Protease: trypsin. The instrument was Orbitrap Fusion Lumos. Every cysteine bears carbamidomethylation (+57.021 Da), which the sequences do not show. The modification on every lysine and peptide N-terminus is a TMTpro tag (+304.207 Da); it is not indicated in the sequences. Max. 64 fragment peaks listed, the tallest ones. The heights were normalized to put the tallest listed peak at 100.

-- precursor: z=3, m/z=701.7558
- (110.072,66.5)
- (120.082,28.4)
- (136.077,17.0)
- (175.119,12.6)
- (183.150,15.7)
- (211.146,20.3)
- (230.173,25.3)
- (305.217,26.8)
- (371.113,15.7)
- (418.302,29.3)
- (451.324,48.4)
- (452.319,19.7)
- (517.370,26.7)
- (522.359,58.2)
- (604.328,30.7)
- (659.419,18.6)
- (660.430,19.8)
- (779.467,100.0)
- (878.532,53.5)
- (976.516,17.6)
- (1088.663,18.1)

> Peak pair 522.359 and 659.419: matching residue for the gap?
Gap: 137.060 | Match: histidine (H) | Residue mass: 137.059

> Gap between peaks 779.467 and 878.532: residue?
The residue mass of valine (V) is 99.068, which matches the gap of 99.065.

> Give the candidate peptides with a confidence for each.
LVFDVPLLNEHAK
Reliability: almost certain, 99%

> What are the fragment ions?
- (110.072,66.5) Imm-H
- (120.082,28.4) Imm-F
- (136.077,17.0) unknown
- (175.119,12.6) unknown
- (183.150,15.7) PL-CO internal
- (211.146,20.3) PL internal
- (230.173,25.3) unknown
- (305.217,26.8) tag ion
- (371.113,15.7) unknown
- (418.302,29.3) b1
- (451.324,48.4) y1
- (452.319,19.7) unknown
- (517.370,26.7) b2
- (522.359,58.2) y2
- (604.328,30.7) unknown
- (659.419,18.6) y3
- (660.430,19.8) unknown
- (779.467,100.0) b4
- (878.532,53.5) b5
- (976.516,17.6) unknown
- (1088.663,18.1) b7

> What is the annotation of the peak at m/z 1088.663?
The peak at m/z 1088.663 is assigned to b7, which represents the first 7 residues (LVFDVPL), charge 1+.

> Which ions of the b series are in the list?
b1, b2, b4, b5 and b7.

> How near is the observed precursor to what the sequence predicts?
The mass error is +3.4 ppm, as the calculated m/z is 701.7534.